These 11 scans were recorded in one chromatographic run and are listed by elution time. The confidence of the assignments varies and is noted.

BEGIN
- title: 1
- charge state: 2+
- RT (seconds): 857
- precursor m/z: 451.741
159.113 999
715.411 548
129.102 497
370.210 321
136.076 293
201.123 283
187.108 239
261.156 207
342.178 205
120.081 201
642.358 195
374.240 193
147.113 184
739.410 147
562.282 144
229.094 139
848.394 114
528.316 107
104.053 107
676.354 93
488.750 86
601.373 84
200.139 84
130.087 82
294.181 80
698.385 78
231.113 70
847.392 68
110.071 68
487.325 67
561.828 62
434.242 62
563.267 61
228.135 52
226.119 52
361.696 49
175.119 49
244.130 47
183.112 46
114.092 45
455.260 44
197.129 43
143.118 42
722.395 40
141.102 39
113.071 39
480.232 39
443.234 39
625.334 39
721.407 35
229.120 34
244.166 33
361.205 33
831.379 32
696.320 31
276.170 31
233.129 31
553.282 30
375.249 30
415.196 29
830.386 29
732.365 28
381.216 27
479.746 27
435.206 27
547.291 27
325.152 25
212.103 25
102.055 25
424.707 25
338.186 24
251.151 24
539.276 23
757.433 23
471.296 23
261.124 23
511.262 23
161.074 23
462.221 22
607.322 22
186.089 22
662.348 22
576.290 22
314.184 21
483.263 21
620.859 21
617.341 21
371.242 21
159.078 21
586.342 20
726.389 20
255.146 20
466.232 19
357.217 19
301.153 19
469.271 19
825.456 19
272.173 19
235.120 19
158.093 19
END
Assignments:
mz,ion
147.113,y_1 +K
374.240,y_3 +NI
471.296,y_4 +P
528.316,y_5 +G
642.358,y_6 +N
739.410,y_7 +P
370.210,y_7²⁺
261.124,b_2 +YP
129.102,y_1-H2O
130.087,y_1-NH3
357.217,y_3-NH3
625.334,y_6-NH3
361.696,y_7-NH3²⁺
233.129,a_2
136.076,imm Y
Top candidate: YPNGPNIK
Estimated confidence: fairly high
Competing matches: YPNGPINK, very low
These differ by one swap of neighbours.
Modified residues: none; Elemental formula: C41H63N11O12; Bond coverage: 6 of 7; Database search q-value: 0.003

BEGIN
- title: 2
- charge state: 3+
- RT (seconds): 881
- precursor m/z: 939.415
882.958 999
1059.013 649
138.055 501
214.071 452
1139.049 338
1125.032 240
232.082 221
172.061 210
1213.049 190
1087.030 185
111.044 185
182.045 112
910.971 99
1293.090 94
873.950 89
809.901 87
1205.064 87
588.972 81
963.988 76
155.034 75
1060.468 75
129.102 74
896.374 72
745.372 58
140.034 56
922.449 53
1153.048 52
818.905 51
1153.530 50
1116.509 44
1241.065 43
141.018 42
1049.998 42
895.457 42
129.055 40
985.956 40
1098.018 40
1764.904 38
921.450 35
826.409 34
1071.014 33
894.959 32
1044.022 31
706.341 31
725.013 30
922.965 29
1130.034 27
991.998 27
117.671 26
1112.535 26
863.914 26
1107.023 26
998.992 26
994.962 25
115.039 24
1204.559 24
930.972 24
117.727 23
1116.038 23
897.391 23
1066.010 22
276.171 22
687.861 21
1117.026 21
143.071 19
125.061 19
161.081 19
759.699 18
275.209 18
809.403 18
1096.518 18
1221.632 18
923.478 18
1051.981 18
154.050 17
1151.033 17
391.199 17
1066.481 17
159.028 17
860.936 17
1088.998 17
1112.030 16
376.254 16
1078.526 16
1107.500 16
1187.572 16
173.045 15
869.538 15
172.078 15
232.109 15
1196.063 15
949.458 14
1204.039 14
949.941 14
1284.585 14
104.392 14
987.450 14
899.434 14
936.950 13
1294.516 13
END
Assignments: nothing assigned
Top candidate: not identified

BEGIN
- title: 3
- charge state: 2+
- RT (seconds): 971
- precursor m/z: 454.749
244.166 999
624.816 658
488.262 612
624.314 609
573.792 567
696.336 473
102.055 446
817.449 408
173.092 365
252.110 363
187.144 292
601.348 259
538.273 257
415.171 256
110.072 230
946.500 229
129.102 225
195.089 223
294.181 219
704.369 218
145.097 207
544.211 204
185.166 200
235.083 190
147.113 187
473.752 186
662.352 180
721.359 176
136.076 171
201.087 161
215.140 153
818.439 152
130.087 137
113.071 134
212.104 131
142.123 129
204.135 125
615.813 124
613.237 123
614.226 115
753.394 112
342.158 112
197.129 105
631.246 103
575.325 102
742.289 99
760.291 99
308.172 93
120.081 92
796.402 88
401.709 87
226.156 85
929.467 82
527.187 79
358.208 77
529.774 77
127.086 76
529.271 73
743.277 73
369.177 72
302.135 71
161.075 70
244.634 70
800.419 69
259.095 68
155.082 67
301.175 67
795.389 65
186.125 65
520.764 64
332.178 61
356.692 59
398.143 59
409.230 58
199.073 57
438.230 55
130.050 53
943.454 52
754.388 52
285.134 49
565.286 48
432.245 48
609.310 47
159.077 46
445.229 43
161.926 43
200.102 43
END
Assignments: nothing assigned
Top candidate: unknown
Part of the spectrum fits: NHYESEIGHFK (3+), giving y_1 147.113, b_2 252.110, y_2 294.181, b_3 415.171, y_4 488.262, b_4 544.211, y_5 601.348, b_5 631.246, b_6 760.291

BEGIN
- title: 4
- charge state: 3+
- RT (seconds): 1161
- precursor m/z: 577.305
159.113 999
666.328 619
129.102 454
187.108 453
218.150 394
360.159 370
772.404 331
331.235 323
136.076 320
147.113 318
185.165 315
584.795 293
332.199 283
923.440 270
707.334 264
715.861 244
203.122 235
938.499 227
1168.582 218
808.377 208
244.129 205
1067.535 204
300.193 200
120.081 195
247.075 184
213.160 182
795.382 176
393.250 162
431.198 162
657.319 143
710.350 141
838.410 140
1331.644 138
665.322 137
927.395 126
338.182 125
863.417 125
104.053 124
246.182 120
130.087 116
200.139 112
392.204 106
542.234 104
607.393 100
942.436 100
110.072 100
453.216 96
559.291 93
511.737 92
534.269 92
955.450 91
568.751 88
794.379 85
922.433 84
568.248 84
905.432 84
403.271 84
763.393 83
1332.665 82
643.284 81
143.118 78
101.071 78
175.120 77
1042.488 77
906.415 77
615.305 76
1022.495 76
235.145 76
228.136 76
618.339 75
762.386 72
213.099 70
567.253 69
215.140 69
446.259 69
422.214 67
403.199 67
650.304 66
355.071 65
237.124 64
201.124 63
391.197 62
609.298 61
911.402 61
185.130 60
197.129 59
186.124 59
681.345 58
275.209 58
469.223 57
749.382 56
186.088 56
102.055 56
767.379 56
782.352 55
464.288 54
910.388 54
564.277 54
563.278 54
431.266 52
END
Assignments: nothing assigned
Top candidate: no peptide assigned

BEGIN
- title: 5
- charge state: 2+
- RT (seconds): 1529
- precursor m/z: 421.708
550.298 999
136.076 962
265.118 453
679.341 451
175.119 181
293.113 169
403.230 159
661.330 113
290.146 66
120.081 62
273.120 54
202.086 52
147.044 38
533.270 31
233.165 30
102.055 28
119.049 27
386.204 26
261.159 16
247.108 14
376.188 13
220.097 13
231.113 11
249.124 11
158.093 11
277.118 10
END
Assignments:
mz,ion
175.119,y_1 +R
290.146,y_2 +D
403.230,y_3 +L
158.093,y_1-NH3
273.120,y_2-NH3
386.204,y_3-NH3
102.055,imm E
Top candidate: (pyro)-QQAELDR
Estimated confidence: low
Competing matches: none

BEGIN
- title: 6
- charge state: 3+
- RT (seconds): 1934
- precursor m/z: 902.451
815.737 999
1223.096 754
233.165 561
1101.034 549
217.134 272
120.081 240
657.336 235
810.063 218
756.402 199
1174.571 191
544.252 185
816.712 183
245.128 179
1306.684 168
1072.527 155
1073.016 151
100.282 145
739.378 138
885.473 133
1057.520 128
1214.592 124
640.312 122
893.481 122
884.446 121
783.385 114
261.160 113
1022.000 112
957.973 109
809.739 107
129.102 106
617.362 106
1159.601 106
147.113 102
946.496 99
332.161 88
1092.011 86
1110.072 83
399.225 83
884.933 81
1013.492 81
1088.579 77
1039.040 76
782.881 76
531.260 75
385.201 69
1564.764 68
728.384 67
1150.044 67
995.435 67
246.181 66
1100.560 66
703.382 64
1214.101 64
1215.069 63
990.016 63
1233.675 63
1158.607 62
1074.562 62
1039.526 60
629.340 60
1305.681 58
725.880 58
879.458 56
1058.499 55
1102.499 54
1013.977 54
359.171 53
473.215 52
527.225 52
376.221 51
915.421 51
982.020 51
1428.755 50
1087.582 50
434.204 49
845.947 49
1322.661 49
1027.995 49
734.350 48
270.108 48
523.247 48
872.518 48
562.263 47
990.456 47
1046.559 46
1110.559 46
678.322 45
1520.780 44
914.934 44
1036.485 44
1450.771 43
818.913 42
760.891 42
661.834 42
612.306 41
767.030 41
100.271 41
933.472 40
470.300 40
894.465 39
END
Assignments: nothing assigned
Top candidate: no confident match
Part of the spectrum fits: LGIDVFATDRPLETQK (2+), giving y_1 147.113, y_3 376.221, b_4 399.225, b_10 1088.579, y_10 1158.607, y_11 1305.681

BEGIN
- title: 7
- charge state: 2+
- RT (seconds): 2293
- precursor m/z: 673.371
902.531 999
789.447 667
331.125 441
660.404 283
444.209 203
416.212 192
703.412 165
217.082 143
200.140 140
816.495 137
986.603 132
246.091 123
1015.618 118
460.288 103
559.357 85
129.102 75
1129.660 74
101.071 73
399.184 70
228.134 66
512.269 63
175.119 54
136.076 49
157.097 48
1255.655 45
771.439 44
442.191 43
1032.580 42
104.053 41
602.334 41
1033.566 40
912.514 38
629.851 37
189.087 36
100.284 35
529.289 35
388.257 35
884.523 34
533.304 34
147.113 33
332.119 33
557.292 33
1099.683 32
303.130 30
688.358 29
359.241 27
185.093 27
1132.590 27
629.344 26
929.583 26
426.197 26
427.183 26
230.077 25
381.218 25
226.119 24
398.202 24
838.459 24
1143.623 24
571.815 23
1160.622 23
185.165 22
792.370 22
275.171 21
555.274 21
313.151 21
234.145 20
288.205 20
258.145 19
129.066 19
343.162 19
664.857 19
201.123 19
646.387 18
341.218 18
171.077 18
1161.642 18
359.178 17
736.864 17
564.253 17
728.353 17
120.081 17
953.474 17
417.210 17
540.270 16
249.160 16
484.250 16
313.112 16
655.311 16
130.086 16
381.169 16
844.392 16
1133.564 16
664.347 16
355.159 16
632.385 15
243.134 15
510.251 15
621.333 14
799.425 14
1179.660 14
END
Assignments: nothing assigned
Top candidate: none found

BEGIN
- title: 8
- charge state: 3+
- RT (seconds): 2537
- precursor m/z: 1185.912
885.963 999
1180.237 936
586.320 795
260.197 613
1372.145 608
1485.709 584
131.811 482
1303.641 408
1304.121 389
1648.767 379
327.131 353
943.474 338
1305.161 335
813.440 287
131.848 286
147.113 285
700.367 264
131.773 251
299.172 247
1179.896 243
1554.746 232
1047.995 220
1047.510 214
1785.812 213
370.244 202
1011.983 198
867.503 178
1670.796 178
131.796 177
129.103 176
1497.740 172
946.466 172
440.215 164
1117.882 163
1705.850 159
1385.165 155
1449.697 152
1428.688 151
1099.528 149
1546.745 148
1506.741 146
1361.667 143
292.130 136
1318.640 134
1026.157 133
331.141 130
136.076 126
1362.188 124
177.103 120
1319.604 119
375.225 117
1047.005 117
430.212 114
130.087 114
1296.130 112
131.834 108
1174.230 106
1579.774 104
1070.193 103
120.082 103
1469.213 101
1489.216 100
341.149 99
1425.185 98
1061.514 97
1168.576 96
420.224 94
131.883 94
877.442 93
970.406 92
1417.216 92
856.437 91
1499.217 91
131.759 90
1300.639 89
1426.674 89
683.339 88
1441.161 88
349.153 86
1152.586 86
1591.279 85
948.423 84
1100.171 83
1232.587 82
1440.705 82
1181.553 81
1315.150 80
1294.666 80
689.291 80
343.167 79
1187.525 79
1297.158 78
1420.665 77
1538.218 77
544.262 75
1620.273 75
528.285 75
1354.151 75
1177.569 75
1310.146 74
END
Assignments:
mz,ion
147.113,y_1 +K
856.437,y_7
1303.641,y_25²⁺
1385.165,y_26²⁺ +Y
1449.697,y_27²⁺ +E
1579.774,y_29²⁺ +FI
299.172,b_3 +LAN
1489.216,b_28²⁺
1554.746,b_29²⁺ +M
129.103,y_1-H2O
130.087,y_1-NH3
1440.705,y_27-H2O²⁺
1441.161,y_27-NH3²⁺
1497.740,y_28-NH3²⁺
1620.273,y_30-H2O²⁺
528.285,b_5-NH3
1179.896,precursor-H2O³⁺
1180.237,precursor-NH3³⁺
120.082,imm F
136.076,imm Y
Top candidate: LANVFIEYPDTNILVVGHTDSSGAADYNMTLSK
Estimated confidence: low
Competing matches: none

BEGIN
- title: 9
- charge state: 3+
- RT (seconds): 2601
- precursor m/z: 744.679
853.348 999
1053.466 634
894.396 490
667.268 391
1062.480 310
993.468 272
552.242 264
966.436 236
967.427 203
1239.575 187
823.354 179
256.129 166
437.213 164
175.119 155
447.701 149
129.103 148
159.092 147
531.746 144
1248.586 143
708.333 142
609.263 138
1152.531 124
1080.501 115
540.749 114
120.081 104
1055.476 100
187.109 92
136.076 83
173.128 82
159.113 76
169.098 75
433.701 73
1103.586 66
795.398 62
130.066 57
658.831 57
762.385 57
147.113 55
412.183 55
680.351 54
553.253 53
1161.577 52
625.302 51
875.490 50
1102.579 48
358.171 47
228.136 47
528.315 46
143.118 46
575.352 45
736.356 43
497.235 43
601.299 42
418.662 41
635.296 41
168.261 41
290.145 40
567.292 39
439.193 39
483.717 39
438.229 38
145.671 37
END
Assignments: nothing assigned
Top candidate: no peptide assigned

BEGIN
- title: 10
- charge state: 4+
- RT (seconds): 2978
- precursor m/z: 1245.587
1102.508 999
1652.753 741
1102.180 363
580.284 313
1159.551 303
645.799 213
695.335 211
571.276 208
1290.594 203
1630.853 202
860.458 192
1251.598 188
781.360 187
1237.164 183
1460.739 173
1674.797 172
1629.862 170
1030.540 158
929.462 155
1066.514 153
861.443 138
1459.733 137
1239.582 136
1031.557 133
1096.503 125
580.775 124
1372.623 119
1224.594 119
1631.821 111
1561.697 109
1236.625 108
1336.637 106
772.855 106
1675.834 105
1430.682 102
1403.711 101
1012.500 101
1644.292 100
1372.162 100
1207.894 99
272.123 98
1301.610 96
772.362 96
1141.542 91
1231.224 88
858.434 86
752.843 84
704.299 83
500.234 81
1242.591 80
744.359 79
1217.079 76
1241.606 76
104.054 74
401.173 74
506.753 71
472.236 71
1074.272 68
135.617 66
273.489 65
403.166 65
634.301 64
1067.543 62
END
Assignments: nothing assigned
Top candidate: no confident match

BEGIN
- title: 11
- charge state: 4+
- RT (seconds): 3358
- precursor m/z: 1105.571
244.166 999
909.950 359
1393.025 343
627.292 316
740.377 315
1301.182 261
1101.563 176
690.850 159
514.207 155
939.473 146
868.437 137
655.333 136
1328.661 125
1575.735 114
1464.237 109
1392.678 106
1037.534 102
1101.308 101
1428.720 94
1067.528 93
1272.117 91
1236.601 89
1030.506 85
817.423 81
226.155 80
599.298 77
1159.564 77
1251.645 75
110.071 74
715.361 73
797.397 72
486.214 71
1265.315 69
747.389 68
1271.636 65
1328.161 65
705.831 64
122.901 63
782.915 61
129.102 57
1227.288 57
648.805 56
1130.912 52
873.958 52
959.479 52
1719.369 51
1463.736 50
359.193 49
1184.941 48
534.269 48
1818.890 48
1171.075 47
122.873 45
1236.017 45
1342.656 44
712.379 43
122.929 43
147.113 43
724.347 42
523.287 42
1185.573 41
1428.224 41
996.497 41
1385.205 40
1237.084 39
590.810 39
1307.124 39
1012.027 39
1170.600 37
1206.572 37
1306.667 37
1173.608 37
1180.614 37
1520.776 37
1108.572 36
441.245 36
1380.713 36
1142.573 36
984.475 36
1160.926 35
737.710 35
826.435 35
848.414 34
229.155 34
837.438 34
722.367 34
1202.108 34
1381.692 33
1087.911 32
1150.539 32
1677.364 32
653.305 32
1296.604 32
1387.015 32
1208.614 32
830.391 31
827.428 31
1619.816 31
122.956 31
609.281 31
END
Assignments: nothing assigned
Top candidate: unassigned

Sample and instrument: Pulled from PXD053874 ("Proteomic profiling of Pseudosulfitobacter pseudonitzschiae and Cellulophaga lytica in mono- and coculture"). The study covers Cellulophaga lytica and Pseudosulfitobacter pseudonitzschiae. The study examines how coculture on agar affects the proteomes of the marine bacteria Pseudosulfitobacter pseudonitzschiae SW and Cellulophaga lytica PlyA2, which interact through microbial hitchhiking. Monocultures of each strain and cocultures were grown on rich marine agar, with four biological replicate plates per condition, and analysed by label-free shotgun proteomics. Cells harvested from RMAR agar plates, lysed in SDS/DTT buffer by sonication, digested using protein aggregation capture on microparticles; nano-LC (nLC1000) Orbitrap Exploris 480 data-dependent MS/MS, label-free quantification with MaxQuant. Sample details: material: cells from agar colonies; medium: RMAR agar (1.2% agar). Peptides were generated by digestion with trypsin. MS instrument: Orbitrap Exploris 480 | fragmentation: HCD.